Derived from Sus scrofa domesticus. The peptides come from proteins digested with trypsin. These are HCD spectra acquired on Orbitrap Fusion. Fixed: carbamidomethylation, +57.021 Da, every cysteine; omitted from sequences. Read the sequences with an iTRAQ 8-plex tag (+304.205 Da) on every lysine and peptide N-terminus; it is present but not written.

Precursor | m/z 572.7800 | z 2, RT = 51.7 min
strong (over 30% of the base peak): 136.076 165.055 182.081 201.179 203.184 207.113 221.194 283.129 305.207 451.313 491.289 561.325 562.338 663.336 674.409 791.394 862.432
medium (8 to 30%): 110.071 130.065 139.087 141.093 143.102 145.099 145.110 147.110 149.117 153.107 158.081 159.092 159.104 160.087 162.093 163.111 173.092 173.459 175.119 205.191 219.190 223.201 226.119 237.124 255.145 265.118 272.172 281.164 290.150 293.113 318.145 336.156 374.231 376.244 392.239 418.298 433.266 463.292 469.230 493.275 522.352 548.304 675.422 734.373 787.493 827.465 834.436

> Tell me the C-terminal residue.
Tyrosine (Y)

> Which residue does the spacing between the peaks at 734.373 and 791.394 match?
Gap: 57.021 | Match: glycine (G) | Residue mass: 57.021

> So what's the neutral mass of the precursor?
1143.545 Da, the result of (m/z minus 1.00728) times 2.

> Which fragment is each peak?
182.081 y1 +Y, 283.129 y2 +T, 491.289 b1 +W, 663.336 b3 +GD, 734.373 b4 +A, 791.394 b5 +G, 862.432 b6 +A, 265.118 y2-H2O, 336.156 y3-H2O, 463.292 a1, 834.436 a6, 136.076 imm(Y), 159.092 imm(W)

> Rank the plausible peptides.
WGDAGATY
Estimated confidence: high
Also possible: none

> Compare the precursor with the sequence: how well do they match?
Against the calculated m/z of 572.7824, the error is -4.3 ppm.

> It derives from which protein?
Glyceraldehyde-3-phosphate dehydrogenase (GAPDH, P00355), residues 85 to 92; it is shared, with other genes numbering 3.